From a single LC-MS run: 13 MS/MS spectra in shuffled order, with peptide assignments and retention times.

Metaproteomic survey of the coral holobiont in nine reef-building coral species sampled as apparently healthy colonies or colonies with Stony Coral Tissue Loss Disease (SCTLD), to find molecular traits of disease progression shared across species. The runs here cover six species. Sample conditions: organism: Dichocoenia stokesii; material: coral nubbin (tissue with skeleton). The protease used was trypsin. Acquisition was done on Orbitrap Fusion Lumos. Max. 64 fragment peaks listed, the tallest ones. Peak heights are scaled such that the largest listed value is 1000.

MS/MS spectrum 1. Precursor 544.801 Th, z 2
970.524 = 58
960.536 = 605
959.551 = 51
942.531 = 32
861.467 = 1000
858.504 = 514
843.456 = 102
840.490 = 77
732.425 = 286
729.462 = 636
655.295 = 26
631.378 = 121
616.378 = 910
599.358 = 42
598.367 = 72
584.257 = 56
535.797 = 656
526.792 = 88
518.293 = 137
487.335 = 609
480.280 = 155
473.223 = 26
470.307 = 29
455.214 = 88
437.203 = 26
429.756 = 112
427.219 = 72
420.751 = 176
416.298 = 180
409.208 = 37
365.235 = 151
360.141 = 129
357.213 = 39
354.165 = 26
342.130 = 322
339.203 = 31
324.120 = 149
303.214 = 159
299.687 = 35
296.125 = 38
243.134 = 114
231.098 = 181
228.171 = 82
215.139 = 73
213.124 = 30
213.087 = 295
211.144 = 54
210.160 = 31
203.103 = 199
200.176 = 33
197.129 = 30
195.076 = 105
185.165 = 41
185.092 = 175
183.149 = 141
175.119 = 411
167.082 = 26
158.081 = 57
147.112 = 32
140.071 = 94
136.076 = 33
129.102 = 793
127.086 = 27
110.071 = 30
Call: ETELEALKR 99%
Fragment ions: y1 (175.119); a2 (203.103); b2-H2O (213.087); int(EL-CO) (215.139); b2 (231.098); int(EL) (243.134); y5-H2O++ (299.687); y2 (303.214); b3-H2O (342.130); b3 (360.141); y6++ (365.235); y3 (416.298); y7-H2O++ (420.751); y7++ (429.756); b4-H2O (455.214); y4-NH3 (470.307); b4 (473.223); y8++ (480.280); y4 (487.335); precursor-H2O++ (535.797); b5-H2O (584.257); y5-H2O (598.367); y5 (616.378); b6-H2O (655.295); y6 (729.462); y7-H2O (840.490); y7 (858.504); y8-NH3 (942.531); y8 (959.551)
Likely also present: KVETLTLER/2 at m/z 544.82, with b2 (228.171); b3 (357.213); y4 (518.293); y5 (631.378); y6 (732.425); y7 (861.467); y8 (960.536)
Recorded at 26.3 min

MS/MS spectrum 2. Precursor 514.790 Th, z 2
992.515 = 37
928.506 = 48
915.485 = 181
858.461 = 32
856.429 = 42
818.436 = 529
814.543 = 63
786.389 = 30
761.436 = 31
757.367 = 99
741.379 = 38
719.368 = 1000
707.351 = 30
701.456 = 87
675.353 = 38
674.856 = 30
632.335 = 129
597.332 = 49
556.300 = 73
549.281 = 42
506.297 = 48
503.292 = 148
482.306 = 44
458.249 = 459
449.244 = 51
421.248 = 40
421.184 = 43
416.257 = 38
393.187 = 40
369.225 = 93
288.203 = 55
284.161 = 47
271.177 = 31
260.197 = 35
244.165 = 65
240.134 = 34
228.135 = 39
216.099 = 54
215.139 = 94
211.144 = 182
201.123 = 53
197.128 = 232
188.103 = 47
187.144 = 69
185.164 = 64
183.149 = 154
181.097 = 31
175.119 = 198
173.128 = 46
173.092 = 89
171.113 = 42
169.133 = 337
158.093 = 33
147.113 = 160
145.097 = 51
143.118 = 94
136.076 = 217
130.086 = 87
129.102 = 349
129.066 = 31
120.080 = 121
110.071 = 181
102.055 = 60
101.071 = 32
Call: LPVSESQIR 99%
Fragment ions: imm Q (101.071); imm E (102.055); y1-NH3 (158.093); int(PV-CO) (169.133); y1 (175.119); a2 (183.149); int(SQ-CO) (188.103); int(PV) (197.128); b2 (211.144); int(SQ) (216.099); y2-NH3 (271.177); int(PVS) (284.161); y2 (288.203); y3 (416.257); y8-H2O++ (449.244); y8++ (458.249); y4 (503.292); y5 (632.335); y6 (719.368); b7 (741.379); y7 (818.436); y8 (915.485)
Recorded at 29.1 min

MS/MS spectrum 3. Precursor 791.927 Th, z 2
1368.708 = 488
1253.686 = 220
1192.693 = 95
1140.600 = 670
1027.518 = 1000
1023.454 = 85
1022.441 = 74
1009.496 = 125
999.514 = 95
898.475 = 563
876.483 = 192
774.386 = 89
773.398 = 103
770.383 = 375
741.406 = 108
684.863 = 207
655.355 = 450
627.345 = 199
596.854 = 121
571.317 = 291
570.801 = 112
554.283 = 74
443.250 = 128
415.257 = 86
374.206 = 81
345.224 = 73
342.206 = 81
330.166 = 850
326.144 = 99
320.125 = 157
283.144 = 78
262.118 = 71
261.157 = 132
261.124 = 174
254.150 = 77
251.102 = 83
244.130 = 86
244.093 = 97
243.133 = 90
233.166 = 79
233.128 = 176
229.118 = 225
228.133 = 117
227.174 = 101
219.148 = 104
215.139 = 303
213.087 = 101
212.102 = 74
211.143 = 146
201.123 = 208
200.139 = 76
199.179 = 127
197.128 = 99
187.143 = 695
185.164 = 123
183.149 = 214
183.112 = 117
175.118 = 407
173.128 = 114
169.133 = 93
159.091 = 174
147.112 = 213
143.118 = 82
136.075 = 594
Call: TLDLLEKDYFGLR 99%
Fragment ions: imm Y (136.075); y1 (175.118); a2 (187.143); b2-H2O (197.128); int(LL-CO) (199.179); int(LD-CO) (201.123); b2 (215.139); int(LL) (227.174); int(LD) (229.118); int(LE) (243.133); int(KD) (244.130); b3 (330.166); y3 (345.224); a4 (415.257); b4 (443.250); y9++ (570.801); y10++ (627.345); y5 (655.355); y11++ (684.863); y12++ (741.406); y6 (770.383); y7 (898.475); y8 (1027.518); y9 (1140.600); y10 (1253.686); y11 (1368.708)
Recorded at 55.0 min

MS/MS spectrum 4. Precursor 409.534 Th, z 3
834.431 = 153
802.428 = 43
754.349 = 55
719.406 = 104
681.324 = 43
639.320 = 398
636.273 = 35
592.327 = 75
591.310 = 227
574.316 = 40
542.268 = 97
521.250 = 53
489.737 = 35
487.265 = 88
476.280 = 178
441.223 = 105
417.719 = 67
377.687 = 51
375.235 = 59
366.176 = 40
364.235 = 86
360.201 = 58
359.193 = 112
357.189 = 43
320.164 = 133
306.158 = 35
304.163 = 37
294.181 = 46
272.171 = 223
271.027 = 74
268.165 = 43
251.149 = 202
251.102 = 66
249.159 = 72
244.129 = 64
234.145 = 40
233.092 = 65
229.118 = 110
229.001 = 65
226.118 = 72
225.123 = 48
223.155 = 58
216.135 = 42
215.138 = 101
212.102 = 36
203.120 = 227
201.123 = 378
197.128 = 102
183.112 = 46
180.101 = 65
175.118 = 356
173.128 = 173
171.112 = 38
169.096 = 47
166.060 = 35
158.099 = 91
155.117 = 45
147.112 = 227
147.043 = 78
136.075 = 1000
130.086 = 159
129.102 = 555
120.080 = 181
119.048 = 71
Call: MVELDPTHER 99%
Fragment ions: y1 (175.118); a2 (203.120); y2 (304.163); y5++ (320.164); y3 (441.223); y8-H2O++ (489.737); y4 (542.268); y5 (639.320); y6 (754.349)
Recorded at 28.8 min

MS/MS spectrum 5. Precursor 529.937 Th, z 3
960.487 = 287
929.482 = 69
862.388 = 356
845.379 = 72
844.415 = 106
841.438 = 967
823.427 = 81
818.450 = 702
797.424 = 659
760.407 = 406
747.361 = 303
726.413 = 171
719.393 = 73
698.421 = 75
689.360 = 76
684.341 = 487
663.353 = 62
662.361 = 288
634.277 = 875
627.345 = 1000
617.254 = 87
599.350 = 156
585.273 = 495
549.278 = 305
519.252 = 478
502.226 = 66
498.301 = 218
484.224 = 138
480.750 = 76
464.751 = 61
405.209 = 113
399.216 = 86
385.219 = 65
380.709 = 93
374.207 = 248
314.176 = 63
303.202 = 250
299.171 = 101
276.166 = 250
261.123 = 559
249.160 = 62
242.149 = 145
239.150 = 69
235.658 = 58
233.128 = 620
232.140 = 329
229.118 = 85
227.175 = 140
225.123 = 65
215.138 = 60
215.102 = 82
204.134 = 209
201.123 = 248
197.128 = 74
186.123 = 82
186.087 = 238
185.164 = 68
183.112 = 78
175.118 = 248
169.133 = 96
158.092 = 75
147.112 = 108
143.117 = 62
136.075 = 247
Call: VRELEVDLDNETR 99%
Fragment ions: y1-NH3 (158.092); y1 (175.118); b2-NH3 (239.150); y2 (276.166); b5++ (314.176); b3 (385.219); y3 (405.209); b4 (498.301); y4-NH3 (502.226); y4 (519.252); a5 (599.350); y5-NH3 (617.254); b5 (627.345); y5 (634.277); a6 (698.421); b6 (726.413); y6 (747.361); b7-H2O (823.427); b7 (841.438); y7 (862.388)
Recorded at 34.5 min

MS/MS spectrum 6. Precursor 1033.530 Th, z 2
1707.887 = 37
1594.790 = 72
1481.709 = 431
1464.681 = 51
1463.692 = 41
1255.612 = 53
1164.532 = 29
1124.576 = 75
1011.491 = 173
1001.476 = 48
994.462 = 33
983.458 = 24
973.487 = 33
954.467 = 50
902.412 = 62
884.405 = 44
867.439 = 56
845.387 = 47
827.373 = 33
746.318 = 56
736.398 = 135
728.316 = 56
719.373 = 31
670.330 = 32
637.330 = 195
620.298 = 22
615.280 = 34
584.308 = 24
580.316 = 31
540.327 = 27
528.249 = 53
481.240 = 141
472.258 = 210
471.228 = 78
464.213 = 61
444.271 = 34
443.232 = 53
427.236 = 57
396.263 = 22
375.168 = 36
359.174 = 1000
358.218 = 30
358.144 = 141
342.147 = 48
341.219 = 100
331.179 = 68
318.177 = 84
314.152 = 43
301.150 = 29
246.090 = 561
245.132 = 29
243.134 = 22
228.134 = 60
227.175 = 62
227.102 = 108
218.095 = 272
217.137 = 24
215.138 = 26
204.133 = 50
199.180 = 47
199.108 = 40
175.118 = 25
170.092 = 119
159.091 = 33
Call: NMIILPEMIGSMVGVYNGK 99%
Fragment ions: int(PE-CO) (199.108); int(II-CO) (199.180); y2 (204.133); int(MI-CO) (217.137); a2 (218.095); int(PE) (227.102); int(II) (227.175); int(MI) (245.132); b2 (246.090); y3-NH3 (301.150); y3 (318.177); a3 (331.179); b3-NH3 (342.147); int(PEM) (358.144); int(MII) (358.218); b3 (359.174); int(GSMV) (375.168); y4-NH3 (464.213); int(LPEM) (471.228); b4 (472.258); y4 (481.240); int(PEMIG) (528.249); int(PEMIGS) (615.280); y6-NH3 (620.298); y6 (637.330); y7-NH3 (719.373); y7 (736.398); y8 (867.439); y9 (954.467); y10-NH3 (994.462); y10 (1011.491); y11 (1124.576); y12 (1255.612); y14-H2O (1463.692); y14-NH3 (1464.681); y14 (1481.709); y15 (1594.790); y16 (1707.887)
Recorded at 69.6 min

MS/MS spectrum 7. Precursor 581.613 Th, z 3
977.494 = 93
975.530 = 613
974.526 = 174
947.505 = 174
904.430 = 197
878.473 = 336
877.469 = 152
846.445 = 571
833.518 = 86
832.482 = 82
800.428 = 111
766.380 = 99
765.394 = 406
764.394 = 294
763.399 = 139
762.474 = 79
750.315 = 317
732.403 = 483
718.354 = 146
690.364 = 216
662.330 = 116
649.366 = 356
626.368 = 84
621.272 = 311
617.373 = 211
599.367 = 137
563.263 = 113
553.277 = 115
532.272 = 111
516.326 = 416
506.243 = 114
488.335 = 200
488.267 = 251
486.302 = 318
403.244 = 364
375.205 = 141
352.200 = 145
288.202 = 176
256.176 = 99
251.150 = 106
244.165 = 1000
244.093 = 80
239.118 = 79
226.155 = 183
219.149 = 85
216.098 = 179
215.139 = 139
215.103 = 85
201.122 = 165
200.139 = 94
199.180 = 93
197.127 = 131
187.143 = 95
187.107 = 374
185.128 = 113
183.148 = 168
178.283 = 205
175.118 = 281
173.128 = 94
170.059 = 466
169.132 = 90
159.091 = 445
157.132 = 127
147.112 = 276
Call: RVFITDNFEDMMPK 99%
Fragment ions: y1 (147.112); y2-H2O (226.155); y2 (244.165); b2 (256.176); y3 (375.205); b3 (403.244); a4 (488.335); y4 (506.243); b4 (516.326); b5-H2O (599.367); b5 (617.373); y5 (621.272); b6 (732.403); y6 (750.315); b7 (846.445)
Recorded at 51.6 min

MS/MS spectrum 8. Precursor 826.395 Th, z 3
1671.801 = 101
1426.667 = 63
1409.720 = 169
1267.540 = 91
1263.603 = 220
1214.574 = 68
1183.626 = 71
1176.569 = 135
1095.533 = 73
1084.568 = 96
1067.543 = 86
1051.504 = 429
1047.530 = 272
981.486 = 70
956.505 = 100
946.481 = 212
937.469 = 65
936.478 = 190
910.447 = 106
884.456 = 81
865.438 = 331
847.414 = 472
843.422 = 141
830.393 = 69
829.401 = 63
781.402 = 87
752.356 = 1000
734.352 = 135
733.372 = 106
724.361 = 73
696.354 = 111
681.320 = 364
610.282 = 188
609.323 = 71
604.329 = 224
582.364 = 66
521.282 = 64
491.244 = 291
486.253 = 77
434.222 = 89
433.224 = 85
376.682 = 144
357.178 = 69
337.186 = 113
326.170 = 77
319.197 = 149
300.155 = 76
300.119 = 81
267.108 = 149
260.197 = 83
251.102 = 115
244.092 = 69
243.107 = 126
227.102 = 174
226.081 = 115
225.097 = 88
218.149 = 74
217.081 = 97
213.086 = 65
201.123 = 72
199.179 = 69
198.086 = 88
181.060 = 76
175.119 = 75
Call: HETLEAAIADYSETVNELGDTAK 99%
Fragment ions: y2-NH3 (201.123); int(SE) (217.081); y2 (218.149); int(NE-H2O) (226.081); int(NE) (244.092); int(YS) (251.102); b2 (267.108); int(IAD) (300.155); y3 (319.197); int(NEL) (357.178); b7++ (376.682); b8++ (433.224); y4 (434.222); y5 (491.244); y6 (604.329); b5 (610.282); b6 (681.320); a7 (724.361); y7 (733.372); b7-H2O (734.352); b7 (752.356); y8-H2O (829.401); y8-NH3 (830.393); y8 (847.414); b8 (865.438); b9 (936.478); y9 (946.481); y10 (1047.530); b10 (1051.504); y11 (1176.569); b11 (1214.574); y12 (1263.603); y13 (1426.667)
Recorded at 58.9 min

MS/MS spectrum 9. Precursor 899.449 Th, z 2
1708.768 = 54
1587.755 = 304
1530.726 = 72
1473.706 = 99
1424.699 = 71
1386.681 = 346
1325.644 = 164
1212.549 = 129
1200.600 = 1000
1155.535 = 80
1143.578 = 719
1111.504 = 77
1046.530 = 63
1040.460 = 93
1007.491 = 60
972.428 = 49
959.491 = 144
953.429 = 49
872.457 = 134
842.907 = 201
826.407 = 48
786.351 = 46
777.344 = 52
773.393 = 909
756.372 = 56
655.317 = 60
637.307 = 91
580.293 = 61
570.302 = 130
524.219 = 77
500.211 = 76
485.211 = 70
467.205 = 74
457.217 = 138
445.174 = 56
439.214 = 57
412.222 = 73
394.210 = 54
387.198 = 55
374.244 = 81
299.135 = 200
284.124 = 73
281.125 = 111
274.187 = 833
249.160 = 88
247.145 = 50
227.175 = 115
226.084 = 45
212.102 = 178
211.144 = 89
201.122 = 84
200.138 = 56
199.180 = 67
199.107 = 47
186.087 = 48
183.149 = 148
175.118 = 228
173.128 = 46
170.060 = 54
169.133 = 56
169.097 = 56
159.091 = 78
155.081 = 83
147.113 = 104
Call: LPGGSWGPSSVPWTDVR 99%
Fragment ions: int(PG) (155.081); imm W (159.091); y1 (175.118); a2 (183.149); b2 (211.144); int(PGG) (212.102); y2 (274.187); int(PGGS) (299.135); b5-H2O (394.210); b5 (412.222); int(PGGSW) (485.211); int(PWTD) (500.211); b6-H2O (580.293); b7-H2O (637.307); b7 (655.317); y6-NH3 (756.372); y6 (773.393); y16++ (842.907); y7 (872.457); y8 (959.491); b11-H2O (1007.491); y9 (1046.530); y10 (1143.578); y11 (1200.600); y12 (1386.681); y13 (1473.706); y14 (1530.726); y15 (1587.755)
Recorded at 54.8 min

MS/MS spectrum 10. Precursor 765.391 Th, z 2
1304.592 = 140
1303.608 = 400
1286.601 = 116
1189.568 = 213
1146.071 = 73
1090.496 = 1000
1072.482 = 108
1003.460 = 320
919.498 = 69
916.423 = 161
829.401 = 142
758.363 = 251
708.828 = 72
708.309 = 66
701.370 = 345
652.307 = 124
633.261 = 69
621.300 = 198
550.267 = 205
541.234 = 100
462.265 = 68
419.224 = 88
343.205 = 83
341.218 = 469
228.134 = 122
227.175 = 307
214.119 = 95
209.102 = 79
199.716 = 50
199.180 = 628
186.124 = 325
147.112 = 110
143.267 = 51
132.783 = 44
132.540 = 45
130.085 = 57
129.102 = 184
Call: IINVSSSAHAMGSQK 99%
Fragment ions: y1-H2O (129.102); y1-NH3 (130.085); y1 (147.112); int(NV-CO) (186.124); a2 (199.180); int(AH) (209.102); int(NV) (214.119); b2 (227.175); int(IN) (228.134); b3 (341.218); y4 (419.224); y5 (550.267); y6 (621.300); y13++ (652.307); y7 (758.363); y8 (829.401); y9 (916.423); y10 (1003.460); y11-H2O (1072.482); y11 (1090.496); y12 (1189.568); y13-NH3 (1286.601); y13 (1303.608)
Recorded at 26.2 min

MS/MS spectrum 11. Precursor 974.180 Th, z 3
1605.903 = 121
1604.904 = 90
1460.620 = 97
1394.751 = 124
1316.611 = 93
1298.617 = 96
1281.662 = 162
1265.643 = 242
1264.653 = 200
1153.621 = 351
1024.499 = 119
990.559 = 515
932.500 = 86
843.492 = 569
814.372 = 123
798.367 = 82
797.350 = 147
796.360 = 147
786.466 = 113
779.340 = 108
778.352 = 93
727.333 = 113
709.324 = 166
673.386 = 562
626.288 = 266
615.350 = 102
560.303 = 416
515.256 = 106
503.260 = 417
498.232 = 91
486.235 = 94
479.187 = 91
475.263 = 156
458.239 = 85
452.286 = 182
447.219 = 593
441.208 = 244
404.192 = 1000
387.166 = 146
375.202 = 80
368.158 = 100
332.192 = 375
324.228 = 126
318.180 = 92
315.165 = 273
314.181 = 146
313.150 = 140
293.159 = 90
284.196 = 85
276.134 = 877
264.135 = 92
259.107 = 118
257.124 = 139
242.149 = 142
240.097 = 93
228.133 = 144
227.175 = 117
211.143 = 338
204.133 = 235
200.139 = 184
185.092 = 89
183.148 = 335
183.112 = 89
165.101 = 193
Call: FQQVPSQQGQTSPLLQYFGILLDQGK 99%
Fragment ions: int(PL-CO) (183.148); int(PS) (185.092); int(QV-CO) (200.139); y2 (204.133); int(PL) (211.143); int(LL) (227.175); int(QV) (228.133); int(LQ) (242.149); int(QQ) (257.124); b2-NH3 (259.107); b2 (276.134); int(GIL) (284.196); int(PSQ) (313.150); y3-H2O (314.181); y3-NH3 (315.165); int(FGI) (318.180); int(PLL) (324.228); y3 (332.192); int(YFG) (368.158); b3-NH3 (387.166); b3 (404.192); int(PSQQ) (441.208); y4 (447.219); int(PLLQ) (452.286); a4 (475.263); b4-NH3 (486.235); int(PSQQG) (498.232); b4 (503.260); y5 (560.303); int(PLLQY) (615.350); int(PSQQGQ) (626.288); y6 (673.386); y7 (786.466); y8 (843.492); y9 (990.559); y10 (1153.621); y11-NH3 (1264.653); b12-H2O (1298.617); b12 (1316.611); y14 (1604.904); y14 M+1 (1605.903)
Recorded at 71.2 min

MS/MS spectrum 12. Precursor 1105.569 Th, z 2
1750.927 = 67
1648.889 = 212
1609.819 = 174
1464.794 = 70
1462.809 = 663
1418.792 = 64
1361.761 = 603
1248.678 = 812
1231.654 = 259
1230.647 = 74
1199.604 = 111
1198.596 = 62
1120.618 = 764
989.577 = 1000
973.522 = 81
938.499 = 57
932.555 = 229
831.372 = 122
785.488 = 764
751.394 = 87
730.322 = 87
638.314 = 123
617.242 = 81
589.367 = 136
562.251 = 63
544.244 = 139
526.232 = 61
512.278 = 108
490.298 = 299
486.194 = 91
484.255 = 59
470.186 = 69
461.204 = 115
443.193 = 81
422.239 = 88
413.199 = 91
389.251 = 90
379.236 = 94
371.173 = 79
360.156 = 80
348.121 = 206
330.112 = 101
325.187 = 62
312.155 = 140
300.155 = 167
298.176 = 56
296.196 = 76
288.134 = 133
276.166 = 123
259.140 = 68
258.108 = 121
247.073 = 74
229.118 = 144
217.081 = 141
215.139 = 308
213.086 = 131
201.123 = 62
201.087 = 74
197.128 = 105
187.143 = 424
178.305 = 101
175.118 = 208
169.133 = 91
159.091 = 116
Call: TIMDTWTLQMGFPVVTITR 99%
Fragment ions: imm W (159.091); y1 (175.118); a2 (187.143); b2-H2O (197.128); int(VT) (201.123); b2 (215.139); int(DT) (217.081); int(MD) (247.073); y2-NH3 (259.140); y2 (276.166); int(TW) (288.134); int(PVV) (296.196); int(MDT-H2O) (330.112); int(MDT) (348.121); int(IMD) (360.156); y3 (389.251); b4-H2O (443.193); b4 (461.204); y4 (490.298); b5-H2O (544.244); b5 (562.251); y5 (589.367); b6-H2O (730.322); y7 (785.488); b7-H2O (831.372); y8 (932.555); y9 (989.577); y10 (1120.618); y11-NH3 (1231.654); y11 (1248.678); y12 (1361.761); y13 (1462.809); y14 (1648.889)
Recorded at 70.4 min

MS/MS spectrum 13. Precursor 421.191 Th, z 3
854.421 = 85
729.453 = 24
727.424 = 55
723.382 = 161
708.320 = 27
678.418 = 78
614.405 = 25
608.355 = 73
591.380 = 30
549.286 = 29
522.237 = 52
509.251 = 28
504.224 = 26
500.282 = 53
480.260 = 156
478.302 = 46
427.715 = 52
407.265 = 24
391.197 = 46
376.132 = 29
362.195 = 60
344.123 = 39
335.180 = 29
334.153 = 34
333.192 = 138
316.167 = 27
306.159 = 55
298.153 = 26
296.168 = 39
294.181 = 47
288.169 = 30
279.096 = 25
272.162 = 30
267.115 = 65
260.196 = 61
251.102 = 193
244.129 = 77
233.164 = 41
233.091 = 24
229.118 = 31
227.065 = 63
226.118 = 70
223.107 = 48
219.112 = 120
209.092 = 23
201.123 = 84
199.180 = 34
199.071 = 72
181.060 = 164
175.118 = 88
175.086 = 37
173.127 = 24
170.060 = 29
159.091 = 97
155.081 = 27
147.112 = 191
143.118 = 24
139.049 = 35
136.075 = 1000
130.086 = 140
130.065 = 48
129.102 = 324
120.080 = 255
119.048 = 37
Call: DEYMDKFWK 99%
Fragment ions: imm F (120.080); y1-H2O (129.102); y1-NH3 (130.086); imm Y (136.075); y1 (147.112); imm W (159.091); b2-H2O (227.065); int(DK) (244.129); y4-NH3++ (296.168); int(FW-CO) (306.159); y2-NH3 (316.167); y2 (333.192); int(FW) (334.153); y5++ (362.195); int(DKF) (391.197); y6++ (427.715); y3 (480.260); y7++ (509.251); int(MDKF) (522.237); y4 (608.355); y5 (723.382); y6 (854.421)
Recorded at 44.1 min